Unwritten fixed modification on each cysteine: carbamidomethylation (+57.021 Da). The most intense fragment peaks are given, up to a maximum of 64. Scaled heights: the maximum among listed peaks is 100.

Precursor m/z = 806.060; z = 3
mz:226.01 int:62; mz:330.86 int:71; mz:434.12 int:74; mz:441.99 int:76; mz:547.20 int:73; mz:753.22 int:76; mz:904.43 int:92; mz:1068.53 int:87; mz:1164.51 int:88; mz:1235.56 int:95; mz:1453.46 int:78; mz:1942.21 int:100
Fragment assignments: 904.43 -> y8; 1068.53 -> b12; 1164.51 -> y10; 1235.56 -> y11
Best candidate: NAPSPAATSSLAIAEMVADEVESR
Match probability: 60%
Also possible: none close

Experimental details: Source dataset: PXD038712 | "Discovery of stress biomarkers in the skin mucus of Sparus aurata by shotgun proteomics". The sample was sourced from Sparus aurata. Experimental condition: material: skin mucus; treatment: hypoxia. Protease for the digest: trypsin. The instrument used was Q Exactive.